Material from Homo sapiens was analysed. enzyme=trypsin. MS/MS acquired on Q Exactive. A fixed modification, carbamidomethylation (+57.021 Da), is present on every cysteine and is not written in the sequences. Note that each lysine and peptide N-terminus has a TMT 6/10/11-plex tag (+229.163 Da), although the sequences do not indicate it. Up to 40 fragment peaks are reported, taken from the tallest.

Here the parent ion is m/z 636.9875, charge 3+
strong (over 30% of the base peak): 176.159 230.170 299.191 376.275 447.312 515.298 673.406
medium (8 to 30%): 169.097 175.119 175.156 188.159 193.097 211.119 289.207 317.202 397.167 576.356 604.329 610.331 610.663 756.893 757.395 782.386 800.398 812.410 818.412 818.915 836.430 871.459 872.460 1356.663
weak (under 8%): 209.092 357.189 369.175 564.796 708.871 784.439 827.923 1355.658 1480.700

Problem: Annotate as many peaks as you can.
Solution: 376.275 = y1, 447.312 = y2, 576.356 = y3, 673.406 = y4, 515.298 = y7++, 756.893 = y12++, 397.167 = b1, 784.439 = y5-H2O, 782.386 = b6-H3PO4, 369.175 = a1, 604.329 = precursor-H3PO4+++, 357.189 = ARE internal, 230.170 = tag ion, 757.395 = y12++ iso1

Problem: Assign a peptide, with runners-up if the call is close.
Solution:
1. S[Phospho]PAAEDAREPEAK (0.99)

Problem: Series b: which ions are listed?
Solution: b1.

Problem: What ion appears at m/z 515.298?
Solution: The ion y7++ accounts for m/z 515.298: the last 7 residues (AREPEAK), charge 2+.